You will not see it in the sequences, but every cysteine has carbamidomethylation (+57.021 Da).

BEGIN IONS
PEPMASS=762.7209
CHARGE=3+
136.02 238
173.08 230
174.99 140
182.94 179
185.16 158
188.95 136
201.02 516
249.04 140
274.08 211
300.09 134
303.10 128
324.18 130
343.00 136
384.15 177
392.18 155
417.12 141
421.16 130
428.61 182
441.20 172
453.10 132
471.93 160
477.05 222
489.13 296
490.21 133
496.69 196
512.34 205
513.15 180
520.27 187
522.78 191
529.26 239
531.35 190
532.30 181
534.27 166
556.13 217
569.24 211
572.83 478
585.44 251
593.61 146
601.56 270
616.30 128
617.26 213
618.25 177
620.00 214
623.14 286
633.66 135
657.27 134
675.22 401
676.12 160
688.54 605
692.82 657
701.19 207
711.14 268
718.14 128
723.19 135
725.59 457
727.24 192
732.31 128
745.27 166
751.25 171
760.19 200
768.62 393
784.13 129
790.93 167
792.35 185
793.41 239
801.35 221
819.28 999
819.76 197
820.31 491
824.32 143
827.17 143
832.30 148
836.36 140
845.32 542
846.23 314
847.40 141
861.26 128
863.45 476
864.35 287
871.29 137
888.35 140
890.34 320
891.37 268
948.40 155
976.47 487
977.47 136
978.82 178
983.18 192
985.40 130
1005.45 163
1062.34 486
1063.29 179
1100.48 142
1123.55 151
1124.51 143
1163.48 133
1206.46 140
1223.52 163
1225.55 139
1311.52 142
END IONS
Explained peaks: 819.28 -> y8, 845.32 -> b9-H2O, 976.47 -> b10, 1062.34 -> y11, 863.45 -> b9, 675.22 -> y6, 890.34 -> y9, 846.23 -> b9-H2O 13C, 489.13 -> y4, 864.35 -> b9 13C, 819.76 -> y17^2, 792.35 -> b8, 1063.29 -> y11 13C, 384.15 -> y3-H2O, 618.25 -> y5, 534.27 -> b5, 745.27 -> y7-NH3, 1005.45 -> y10, 676.12 -> y6 13C, 1123.55 -> b11, 174.99 -> y1, 977.47 -> b10 13C, 657.27 -> y6-H2O, 490.21 -> y4 13C, 1163.48 -> y12
Best match: IAIVHNGSALFTGDAGSGESNIR (firm, 99%)
Molecular formula: C97H156N30O34
Theoretical neutral mass: 2285.1400 Da
Mass error: +0.4 ppm
Cleavages seen: 14 of 22
Protein: site-specific DNA-methyltransferase (adenine-specific) (Tery_4473, Q10WB4)
Protein positions: 371-393
Taxon: Trichodesmium erythraeum
Precursor neutral mass: 2285.141 Da
Stretches of unproven order: I1-H5, G7-S8, G16-S17, S20-I22

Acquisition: Sample from Trichodesmium erythraeum IMS101. Experimental condition: strain: IMS101. The digestion used trypsin. What were the spectra measured on? Orbitrap Fusion. Fragment m/z values are accurate only to about 0.5.